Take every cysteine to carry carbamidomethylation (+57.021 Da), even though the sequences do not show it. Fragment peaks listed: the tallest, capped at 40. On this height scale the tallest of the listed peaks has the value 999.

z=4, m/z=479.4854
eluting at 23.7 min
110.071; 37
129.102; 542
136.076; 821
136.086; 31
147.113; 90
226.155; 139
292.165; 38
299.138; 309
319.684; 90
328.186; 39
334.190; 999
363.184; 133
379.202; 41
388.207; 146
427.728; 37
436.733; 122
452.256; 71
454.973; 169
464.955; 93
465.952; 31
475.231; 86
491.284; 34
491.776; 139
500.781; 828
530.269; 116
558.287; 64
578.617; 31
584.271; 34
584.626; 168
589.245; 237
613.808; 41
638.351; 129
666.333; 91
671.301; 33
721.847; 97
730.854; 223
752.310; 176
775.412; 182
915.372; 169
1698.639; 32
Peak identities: {"y1 +K": 147.113, "y3 +SE": 363.184, "y4 +K": 491.284, "y5 +F": 638.351, "y6 +H": 775.412, "y6(2+)": 388.207, "y7(2+) +K": 452.256, "y8(2+) +P": 500.781, "y8(3+)": 334.190, "y11(2+) +SED": 666.333, "y12(2+) +E": 730.854, "y13(3+) +K": 530.269, "y14(3+) +Y": 584.626, "b4": 584.271, "b5 +S": 671.301, "b7 +ED": 915.372, "y1-H2O": 129.102, "y6-H2O(2+)": 379.202, "y8-H2O(2+)": 491.776, "y10-H2O(2+)": 613.808, "y12-H2O(2+)": 721.847, "a2": 299.138, "prec-NH3(4+)": 475.231, "PK internal": 226.155, "YK internal": 292.165, "immonium H": 110.071, "immonium Y": 136.076}
Interpretation: YYKESEDPKHFKSEK - confident, 99%
Modified residues: none
Chemical formula: C87H127N21O28
Explained intensity: 83%
Backbone bonds with an ion: 12 of 14
From protein: Cytoplasmic phosphatidylinositol transfer protein 1 (PITPNC1, Q9UKF7)
Location: 149-163
Taxon: Homo sapiens
Measured neutral mass: 1913.912 Da
Residues whose order the peaks leave open: E6-D7, S13-E14

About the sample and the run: The biological material was derived from Homo sapiens. Proteins were cut into peptides with trypsin. The peptide ions were fragmented by HCD.